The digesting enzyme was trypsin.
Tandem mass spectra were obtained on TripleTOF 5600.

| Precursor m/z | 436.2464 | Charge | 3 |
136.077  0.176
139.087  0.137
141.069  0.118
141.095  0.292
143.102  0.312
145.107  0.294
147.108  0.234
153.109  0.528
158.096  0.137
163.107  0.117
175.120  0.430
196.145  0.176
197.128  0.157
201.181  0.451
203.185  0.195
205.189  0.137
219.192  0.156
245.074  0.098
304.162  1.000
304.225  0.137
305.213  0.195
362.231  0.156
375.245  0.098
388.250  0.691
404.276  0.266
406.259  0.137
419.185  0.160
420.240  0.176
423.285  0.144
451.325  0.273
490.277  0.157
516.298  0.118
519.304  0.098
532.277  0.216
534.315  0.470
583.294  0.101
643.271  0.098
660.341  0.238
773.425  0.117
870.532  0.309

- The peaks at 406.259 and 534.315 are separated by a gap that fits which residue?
  Measured gap 128.056 versus residue mass 128.059: a match to glutamine (Q).

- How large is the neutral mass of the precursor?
  It comes to 1305.717 Da, via (m/z − 1.00728) × 3.

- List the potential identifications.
  [iTRAQ8plex]-TQLQLDER
P(correct): 0.99
Not ruled out: none

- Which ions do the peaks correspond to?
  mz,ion
175.12,y1
304.16,y2
419.19,y3
532.28,y4
660.34,y5
773.43,y6
406.26,b1
534.32,b2
516.30,b2-H2O
870.53,b5-H2O
305.21,intact tag

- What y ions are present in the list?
  y1, y2, y3, y4, y5 and y6.